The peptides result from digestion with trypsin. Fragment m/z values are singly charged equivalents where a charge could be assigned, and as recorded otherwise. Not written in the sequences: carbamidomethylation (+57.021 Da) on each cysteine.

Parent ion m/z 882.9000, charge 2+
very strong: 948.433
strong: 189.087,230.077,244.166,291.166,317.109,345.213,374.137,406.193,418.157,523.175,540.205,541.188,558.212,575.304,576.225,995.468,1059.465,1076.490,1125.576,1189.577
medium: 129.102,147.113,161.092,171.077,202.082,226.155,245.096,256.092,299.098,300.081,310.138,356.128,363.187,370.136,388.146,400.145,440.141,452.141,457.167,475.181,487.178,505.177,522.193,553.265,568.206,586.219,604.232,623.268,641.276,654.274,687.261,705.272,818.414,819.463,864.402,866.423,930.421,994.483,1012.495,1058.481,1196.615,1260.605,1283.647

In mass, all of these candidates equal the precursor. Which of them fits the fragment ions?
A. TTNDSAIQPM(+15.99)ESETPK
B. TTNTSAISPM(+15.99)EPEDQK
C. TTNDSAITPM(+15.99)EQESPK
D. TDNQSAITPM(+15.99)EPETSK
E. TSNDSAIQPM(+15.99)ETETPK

It's E: TSNDSAIQPM(+15.99)ETETPK. The number of matched b and y ions is 3 for A, 1 for B, 2 for C, 1 for D and 11 for E.

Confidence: 99%
Assignments: 948.43 [y8] | 244.17 [y2] | 1059.47 [y9-NH3] | 558.21 [b6-H2O] | 1125.58 [y10-CH4SO] | 317.11 [internal SND] | 418.16 [b4] | 345.21 [y3] | 1189.58 [y10] | 575.30 [y5] | 189.09 [b2] | 1076.49 [y9] | 230.08 [internal ND] | 374.14 [internal PM(+15.99)E] | 576.23 [b6] | 299.10 [internal SND-H2O] | 705.27 [internal PM(+15.99)ETET] | 1012.50 [y9-CH4SO] | 161.09 [a2] | 1283.65 [y12-CH4SO] | 1196.62 [y11-CH4SO] | 604.23 [internal PM(+15.99)ETE] | 147.11 [y1] | 129.10 [y1-H2O] | 202.08 [internal SN] | 245.10 [internal PM(+15.99)] | 930.42 [y8-H2O] | 356.13 [internal PM(+15.99)E-H2O] | 1260.61 [y11] | 388.15 [internal NDSA] | 226.16 [y2-H2O] | 1058.48 [y9-H2O] | 171.08 [b2-H2O] | 487.18 [b5-H2O] | 400.15 [b4-H2O]